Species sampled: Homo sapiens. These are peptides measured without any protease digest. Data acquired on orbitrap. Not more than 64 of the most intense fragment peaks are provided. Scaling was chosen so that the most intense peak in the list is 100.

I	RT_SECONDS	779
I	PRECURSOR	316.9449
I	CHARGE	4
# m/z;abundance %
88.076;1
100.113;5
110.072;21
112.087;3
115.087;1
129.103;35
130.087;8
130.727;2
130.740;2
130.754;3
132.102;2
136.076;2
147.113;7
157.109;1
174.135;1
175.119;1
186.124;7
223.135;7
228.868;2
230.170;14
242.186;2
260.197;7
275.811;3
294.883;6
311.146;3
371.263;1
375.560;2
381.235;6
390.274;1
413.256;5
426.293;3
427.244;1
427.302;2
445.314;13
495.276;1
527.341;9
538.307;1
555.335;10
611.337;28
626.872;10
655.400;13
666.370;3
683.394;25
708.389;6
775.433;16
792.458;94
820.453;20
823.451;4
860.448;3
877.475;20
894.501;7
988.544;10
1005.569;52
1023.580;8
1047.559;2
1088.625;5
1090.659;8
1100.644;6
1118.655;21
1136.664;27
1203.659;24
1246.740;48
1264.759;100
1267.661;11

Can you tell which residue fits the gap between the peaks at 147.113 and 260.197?
A difference of 113.084 is observed; it matches leucine or isoleucine (L/I), residue mass 113.084.

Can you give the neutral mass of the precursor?
The expression (m/z − 1.00728) × 4 evaluates to 1263.750 Da.

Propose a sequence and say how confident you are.
RIREQHGKLK
ID confidence: 99%
Also possible: none close

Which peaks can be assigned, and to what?
1264.759 precursor+, 792.458 a6+, 1005.569 b8+, 129.103 y1-H2O+, 683.394 b5+, 110.072 immonium H, 1118.655 b9+, 820.453 b6+, 877.475 b7+, 445.314 y4+, 655.400 a5+, 555.335 b4+, 988.544 b8-NH3+, 527.341 a4+, 1090.659 a9+, 130.087 y1-NH3+, 147.113 y1+, 260.197 y2+, 1100.644 b9-H2O+, 426.293 b3+, 112.087 immonium R-NH3, 860.448 b7-NH3+, 666.370 b5-NH3+, 242.186 y2-H2O+, 427.302 y4-H2O+, 371.263 y3-NH3+, 538.307 b4-NH3+

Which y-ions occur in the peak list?
y1, y2 and y4.